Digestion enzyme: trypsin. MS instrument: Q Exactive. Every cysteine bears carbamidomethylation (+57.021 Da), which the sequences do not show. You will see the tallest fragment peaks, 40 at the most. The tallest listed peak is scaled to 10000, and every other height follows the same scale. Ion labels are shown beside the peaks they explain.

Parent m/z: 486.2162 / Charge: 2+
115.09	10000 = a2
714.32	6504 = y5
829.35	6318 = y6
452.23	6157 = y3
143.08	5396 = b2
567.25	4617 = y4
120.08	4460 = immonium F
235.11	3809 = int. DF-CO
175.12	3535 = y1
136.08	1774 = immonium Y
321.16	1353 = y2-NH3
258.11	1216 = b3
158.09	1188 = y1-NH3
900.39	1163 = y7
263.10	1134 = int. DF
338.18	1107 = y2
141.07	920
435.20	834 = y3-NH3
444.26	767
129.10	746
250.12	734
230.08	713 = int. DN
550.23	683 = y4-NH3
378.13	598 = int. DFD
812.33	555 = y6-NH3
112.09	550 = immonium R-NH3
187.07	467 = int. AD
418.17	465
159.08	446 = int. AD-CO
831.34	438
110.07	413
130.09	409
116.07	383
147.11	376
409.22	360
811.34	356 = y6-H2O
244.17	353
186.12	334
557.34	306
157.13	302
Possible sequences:
1. AADFDNYR - 0.99
Mods: none
Molecular formula: C42H58N12O15
Precursor error: +3.5 ppm
Bond coverage: 7 of 7
Precursor neutral mass: 970.418 Da